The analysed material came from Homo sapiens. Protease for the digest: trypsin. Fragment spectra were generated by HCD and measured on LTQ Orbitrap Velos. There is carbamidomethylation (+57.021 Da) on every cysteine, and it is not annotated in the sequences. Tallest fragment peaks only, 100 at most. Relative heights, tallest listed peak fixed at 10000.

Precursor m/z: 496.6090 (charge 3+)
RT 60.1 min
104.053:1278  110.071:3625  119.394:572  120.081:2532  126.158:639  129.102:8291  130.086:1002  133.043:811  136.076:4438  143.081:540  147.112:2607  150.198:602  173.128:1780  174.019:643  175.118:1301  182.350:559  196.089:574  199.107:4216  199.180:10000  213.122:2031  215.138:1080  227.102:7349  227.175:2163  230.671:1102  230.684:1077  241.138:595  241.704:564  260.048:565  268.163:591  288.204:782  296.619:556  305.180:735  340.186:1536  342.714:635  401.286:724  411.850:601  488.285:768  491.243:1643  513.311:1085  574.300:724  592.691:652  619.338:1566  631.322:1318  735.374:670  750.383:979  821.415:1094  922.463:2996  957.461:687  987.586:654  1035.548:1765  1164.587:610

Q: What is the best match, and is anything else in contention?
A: IIPEITAMKADASK - 0.99

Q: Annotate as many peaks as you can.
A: Imm-M = 104.05; y1-H2O+ = 129.10; y1-NH3+ = 130.09; y1+ = 147.11; a2+ = 199.18; b2+ = 227.18; y3+ = 305.18; IPE internal = 340.19; y5+ = 491.24; y6+ = 619.34; y12++ = 631.32; y7+ = 750.38; y8+ = 821.42; y9+ = 922.46; y10+ = 1035.55; y11+ = 1164.59

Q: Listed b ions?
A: b2.

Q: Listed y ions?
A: y1, y3, y5, y6, y7, y8, y9, y10, y11 and y12.